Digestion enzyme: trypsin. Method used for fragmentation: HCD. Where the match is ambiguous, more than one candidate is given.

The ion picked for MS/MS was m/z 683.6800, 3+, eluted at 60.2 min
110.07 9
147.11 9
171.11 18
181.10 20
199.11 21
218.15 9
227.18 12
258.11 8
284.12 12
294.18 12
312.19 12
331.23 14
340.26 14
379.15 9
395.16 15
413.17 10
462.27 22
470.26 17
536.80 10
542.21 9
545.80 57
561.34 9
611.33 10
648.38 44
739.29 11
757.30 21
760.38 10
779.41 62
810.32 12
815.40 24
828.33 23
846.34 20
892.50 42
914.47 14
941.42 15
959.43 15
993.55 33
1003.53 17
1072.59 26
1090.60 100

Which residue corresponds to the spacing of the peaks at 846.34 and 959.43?
Peak-to-peak difference 113.09; matches leucine or isoleucine (L/I), residue mass 113.08.

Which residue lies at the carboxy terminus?
Lysine [K].

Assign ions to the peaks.
y1 at 147.11; y2 at 218.15; y3 at 331.23; y4 at 462.27; y5 at 561.34; y6 at 648.38; y7 at 779.41; y8 at 892.50; y9 at 993.55; y10 at 1090.60; y10^2+ at 545.80; b8 at 846.34; b9 at 959.43; y10-H2O at 1072.59; y10-H2O^2+ at 536.80; b3-H2O at 284.12; b4-H2O at 413.17; b5-H2O at 542.21; b7-H2O at 757.30; b8-H2O at 828.33; b9-H2O at 941.42; PT-CO internal at 171.11; PT-H2O internal at 181.10; PT internal at 199.11; EQ internal at 258.11; LPT-H2O internal at 294.18; LPT internal at 312.19

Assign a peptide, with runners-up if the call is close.
EATEEQSALPTLMSVMLAK
Assignment confidence: 99%

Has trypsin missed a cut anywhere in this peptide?
The peptide contains none.